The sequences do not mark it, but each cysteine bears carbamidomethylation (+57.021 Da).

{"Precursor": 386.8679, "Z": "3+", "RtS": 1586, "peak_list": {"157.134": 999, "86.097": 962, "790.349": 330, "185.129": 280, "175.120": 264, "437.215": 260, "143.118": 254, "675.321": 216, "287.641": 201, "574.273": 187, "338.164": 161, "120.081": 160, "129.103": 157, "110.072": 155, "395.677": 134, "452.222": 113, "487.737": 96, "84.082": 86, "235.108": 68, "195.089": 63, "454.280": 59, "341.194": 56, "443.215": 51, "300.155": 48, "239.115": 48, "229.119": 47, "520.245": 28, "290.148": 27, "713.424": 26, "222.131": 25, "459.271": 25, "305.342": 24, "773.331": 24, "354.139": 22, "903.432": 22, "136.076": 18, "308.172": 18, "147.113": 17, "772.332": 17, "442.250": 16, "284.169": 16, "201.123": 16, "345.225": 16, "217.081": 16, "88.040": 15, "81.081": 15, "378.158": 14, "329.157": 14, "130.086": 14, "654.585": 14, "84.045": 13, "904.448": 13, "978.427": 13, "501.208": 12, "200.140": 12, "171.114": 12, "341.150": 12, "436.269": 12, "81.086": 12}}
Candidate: ALALDTHFDR, high
Error: -0.9 ppm; Share of listed intensity explained: 81%; Bonds covered: 8 of 9; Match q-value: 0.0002; Neutral mass: 1157.582 Da; Order taken from the database: A1-L2
Interpreted peaks:
imm. L/I: 86.10
imm. D: 88.04
imm. H: 110.07
imm. F: 120.08
a2: 157.13
y1: 175.12
b2: 185.13
internal-LD-CO: 201.12
internal-DT: 217.08
internal-LD: 229.12
internal-TH: 239.12
y4^2+: 287.64
y2: 290.15
internal-ALD: 300.16
y5-H2O^2+: 329.16
y5^2+: 338.16
internal-DTH: 354.14
y6^2+: 395.68
y3: 437.22
y7-H2O^2+: 443.22
y7^2+: 452.22
y8^2+: 487.74
internal-DTHF: 501.21
y4: 574.27
y5: 675.32
y6-H2O: 772.33
y6-NH3: 773.33
y6: 790.35
y7: 903.43

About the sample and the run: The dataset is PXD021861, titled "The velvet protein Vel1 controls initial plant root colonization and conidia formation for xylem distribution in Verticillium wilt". Species sampled: Verticillium dahliae JR2. Sample conditions: strain: JR2; material: vegetative mycelium; medium: potato dextrose medium; time: 72 h growth; extract: GFP-Trap affinity pull-down eluate. Protein digestion was performed with trypsin. Instrument used: Q Exactive HF. Fragmentation used: HCD.